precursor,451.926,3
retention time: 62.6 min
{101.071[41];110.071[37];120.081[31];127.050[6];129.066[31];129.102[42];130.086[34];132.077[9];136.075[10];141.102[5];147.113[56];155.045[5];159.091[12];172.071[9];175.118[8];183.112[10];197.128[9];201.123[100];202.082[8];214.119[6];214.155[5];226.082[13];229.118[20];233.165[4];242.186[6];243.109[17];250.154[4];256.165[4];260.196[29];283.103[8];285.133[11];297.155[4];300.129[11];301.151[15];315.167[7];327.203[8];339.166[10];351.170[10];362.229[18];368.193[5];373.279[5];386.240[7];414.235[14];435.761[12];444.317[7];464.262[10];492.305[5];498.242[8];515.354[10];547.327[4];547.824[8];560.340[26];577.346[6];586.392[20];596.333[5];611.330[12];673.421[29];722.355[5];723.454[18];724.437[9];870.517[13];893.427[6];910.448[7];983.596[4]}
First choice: AGNQLFHAAALLK, near certain, 99%
Calculated monoisotopic mass: 1352.7565 Da | Explained intensity: 56% | Bonds covered: 11 of 12 | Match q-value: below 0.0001 | Taxon: Drosophila melanogaster | Neutral mass: 1352.756 Da | Order not fixed by the main ion series: A1-G2
Assignments: a2+ = 101.071; imm(H) = 110.071; imm(F) = 120.081; b2+ = 129.066; y1-H2O+ = 129.102; y1-NH3+ = 130.086; y1+ = 147.113; int. GN = 172.071; int. AAA = 214.119; b3-NH3+ = 226.082; y2-H2O+ = 242.186; b3+ = 243.109; int. AAL = 256.165; y2+ = 260.196; int. FH = 285.133; int. GNQ = 300.129; int. AAAL = 327.203; y7++ = 362.229; y3+ = 373.279; y8++ = 435.761; y4+ = 444.317; y9++ = 492.305; y5+ = 515.354; y10-NH3++ = 547.824; y6+ = 586.392; y7+ = 723.454; y8+ = 870.517; b9-NH3+ = 893.427; b9+ = 910.448; y9+ = 983.596

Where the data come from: The sample comes from Drosophila melanogaster. Cleaved with trypsin. The instrument in this experiment was Q Exactive; ions were fragmented by HCD.